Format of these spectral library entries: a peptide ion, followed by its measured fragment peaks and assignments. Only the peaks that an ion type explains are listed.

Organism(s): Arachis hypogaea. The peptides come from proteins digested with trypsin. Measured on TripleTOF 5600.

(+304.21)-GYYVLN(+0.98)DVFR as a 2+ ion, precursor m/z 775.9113
  1550.812, Intensität 100 precursor
  1189.600, Intensität 2 y9
  1130.575, Intensität 2 b7
  1026.518, Intensität 3 y8
  1015.545, Intensität 3 b6
  900.505, Intensität 4 b5
  863.473, Intensität 2 y7
  787.436, Intensität 4 b4
  764.399, Intensität 2 y6
  688.362, Intensität 5 b3
  660.355, Intensität 2 a3
  651.311, Intensität 11 y5
  634.283, Intensität 2 y5-NH3
  536.283, Intensität 24 y4
  525.290, Intensität 4 b2
  421.255, Intensität 14 y3
  362.232, Intensität 7 b1
  305.161, Intensität 4 y2-NH3
  175.122, Intensität 8 y1
  136.076, Intensität 5 immonium Y
Certainty: 99%

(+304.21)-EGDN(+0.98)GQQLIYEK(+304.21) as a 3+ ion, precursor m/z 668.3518
  1147.568, Intensität 17 b8
  1034.458, Intensität 28 b7
  906.403, Intensität 88 b6
  778.352, Intensität 60 b5
  743.414, Intensität 45 y3
  721.339, Intensität 22 b4
  606.309, Intensität 71 b3
  588.285, Intensität 16 b3-H2O
  580.354, Intensität 31 y2
  562.344, Intensität 27 y2-H2O
  473.262, Intensität 16 b2-H2O
  451.314, Intensität 100 y1
  434.251, Intensität 66 b1
  305.211, Intensität 49 cleaved tag
  136.076, Intensität 54 immonium Y
  101.070, Intensität 21 immonium Q
Certainty: 98%

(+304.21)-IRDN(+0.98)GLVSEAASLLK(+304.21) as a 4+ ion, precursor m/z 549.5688
  1431.759, Intensität 18 b11
  1360.732, Intensität 53 b10
  1289.708, Intensität 7 b9
  1271.684, Intensität 31 b9-H2O
  1160.645, Intensität 35 b8
  1073.615, Intensität 42 b7
  974.568, Intensität 61 b6
  759.888, Intensität 11 b12++
  751.378, Intensität 17 b12-NH3++
  750.895, Intensität 14 b12-H2O++
  645.359, Intensität 62 b9++
  564.389, Intensität 53 y2
  451.311, Intensität 100 y1
  431.235, Intensität 22 b5++
  418.295, Intensität 32 b1
  305.209, Intensität 17 cleaved tag
Certainty: 95%